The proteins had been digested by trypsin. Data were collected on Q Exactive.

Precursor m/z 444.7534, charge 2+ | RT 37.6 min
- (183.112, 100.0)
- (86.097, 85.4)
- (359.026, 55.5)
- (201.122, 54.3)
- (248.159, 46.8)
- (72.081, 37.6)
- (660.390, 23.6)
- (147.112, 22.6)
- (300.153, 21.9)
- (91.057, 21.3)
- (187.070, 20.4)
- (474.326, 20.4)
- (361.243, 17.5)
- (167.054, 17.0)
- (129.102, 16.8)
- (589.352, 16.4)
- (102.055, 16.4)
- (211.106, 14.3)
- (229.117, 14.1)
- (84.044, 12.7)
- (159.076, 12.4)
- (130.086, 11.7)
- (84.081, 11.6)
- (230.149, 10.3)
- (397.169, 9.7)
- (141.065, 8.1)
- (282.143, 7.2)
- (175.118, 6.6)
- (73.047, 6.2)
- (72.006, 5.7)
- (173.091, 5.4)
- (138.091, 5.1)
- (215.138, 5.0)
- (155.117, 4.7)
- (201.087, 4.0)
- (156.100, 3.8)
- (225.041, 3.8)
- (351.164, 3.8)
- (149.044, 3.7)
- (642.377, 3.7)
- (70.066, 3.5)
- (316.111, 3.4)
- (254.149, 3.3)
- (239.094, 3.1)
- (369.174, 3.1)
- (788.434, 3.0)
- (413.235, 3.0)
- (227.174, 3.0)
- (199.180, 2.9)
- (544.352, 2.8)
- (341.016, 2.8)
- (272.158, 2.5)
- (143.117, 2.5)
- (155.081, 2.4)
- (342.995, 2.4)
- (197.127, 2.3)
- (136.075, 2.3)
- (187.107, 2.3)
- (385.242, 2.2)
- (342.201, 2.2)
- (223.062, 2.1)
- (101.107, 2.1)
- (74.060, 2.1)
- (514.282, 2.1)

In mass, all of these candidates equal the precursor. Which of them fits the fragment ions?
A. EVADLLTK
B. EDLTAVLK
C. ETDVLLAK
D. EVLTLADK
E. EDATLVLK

Option A.

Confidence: 99%
Interpreted peaks:
| m/z | ion |
|---|---|
| 72.081 | V immonium |
| 74.060 | T immonium |
| 84.044 | E-H2O immonium |
| 84.081 | K-NH3 immonium |
| 86.097 | L/I immonium |
| 101.107 | K immonium |
| 102.055 | a1 |
| 129.102 | y1-H2O |
| 130.086 | y1-NH3 |
| 147.112 | y1 |
| 159.076 | AD-CO internal |
| 187.070 | AD internal |
| 197.127 | LT-H2O internal |
| 199.180 | LL-CO internal |
| 201.122 | a2 |
| 211.106 | b2-H2O |
| 215.138 | LT internal |
| 227.174 | LL internal |
| 229.117 | b2 |
| 230.149 | y2-H2O |
| 248.159 | y2 |
| 272.158 | a3 |
| 282.143 | b3-H2O |
| 300.153 | b3 |
| 342.201 | DLL internal |
| 361.243 | y3 |
| 397.169 | b4-H2O |
| 413.235 | ADLL internal |
| 474.326 | y4 |
| 589.352 | y5 |
| 642.377 | y6-H2O |
| 660.390 | y6 |